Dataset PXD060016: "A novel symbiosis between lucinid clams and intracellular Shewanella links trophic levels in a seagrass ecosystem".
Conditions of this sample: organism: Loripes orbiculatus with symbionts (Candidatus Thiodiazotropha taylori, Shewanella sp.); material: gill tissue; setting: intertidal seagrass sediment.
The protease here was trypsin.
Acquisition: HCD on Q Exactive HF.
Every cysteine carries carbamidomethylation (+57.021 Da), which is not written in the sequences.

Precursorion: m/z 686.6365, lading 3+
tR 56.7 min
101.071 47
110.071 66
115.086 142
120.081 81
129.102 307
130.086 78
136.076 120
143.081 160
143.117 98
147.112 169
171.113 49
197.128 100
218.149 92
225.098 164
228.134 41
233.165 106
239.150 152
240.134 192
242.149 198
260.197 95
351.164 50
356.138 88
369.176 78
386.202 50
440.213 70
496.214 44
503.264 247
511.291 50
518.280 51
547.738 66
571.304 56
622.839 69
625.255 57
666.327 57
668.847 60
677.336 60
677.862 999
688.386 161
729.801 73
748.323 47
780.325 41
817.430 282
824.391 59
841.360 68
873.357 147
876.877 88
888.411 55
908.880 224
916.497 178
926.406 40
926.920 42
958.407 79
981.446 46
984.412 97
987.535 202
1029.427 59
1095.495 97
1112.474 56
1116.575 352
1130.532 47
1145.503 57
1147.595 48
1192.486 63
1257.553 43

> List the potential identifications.
AAVAGETHEYTDM[Oxidation]YPGMAK, probability 0.99

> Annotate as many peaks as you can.
147.11 [y1], 218.15 [y2], 503.26 [y5], 666.33 [y6], 1029.43 [y9], 1192.49 [y10], 729.80 [y12(2+)], 780.33 [y13(2+)], 873.36 [y15(2+)], 908.88 [y16(2+)], 958.41 [y17(2+)], 143.08 [b2], 242.15 [b3], 369.18 [b8(2+)], 129.10 [y1-H2O], 130.09 [y1-NH3], 748.32 [y13-CH4SO(2+)], 841.36 [y15-CH4SO(2+)], 876.88 [y16-CH4SO(2+)], 926.41 [y17-CH4SO(2+)], 115.09 [a2], 228.13 [VAG internal], 110.07 [immonium H], 136.08 [immonium Y]